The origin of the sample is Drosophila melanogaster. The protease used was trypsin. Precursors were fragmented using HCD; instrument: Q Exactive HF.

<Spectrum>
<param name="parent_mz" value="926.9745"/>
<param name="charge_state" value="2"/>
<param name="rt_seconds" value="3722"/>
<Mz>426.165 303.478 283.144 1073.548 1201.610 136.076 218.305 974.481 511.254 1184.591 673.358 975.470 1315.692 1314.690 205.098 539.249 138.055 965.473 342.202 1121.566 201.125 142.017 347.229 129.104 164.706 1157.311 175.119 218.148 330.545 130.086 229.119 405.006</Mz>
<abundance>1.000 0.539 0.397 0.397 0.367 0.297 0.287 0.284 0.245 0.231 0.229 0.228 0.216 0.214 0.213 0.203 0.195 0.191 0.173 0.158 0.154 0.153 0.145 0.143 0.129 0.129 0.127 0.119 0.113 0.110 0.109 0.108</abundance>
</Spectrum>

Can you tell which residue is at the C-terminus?
Lysine, symbol K.

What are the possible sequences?
FYDLIQVDSVYYISK [99%]

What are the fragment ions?
129.104: y1-H2O
130.086: y1-NH3
136.076: immonium Y
201.125: internal-IS
229.119: internal-DL
283.144: a2
342.202: internal-DLI
347.229: y3
426.165: b3
511.254: a4
539.249: b4
673.358: y5
974.481: y8
1073.548: y9
1184.591: y10-NH3
1201.610: y10
1314.690: y11
1315.692: y11+i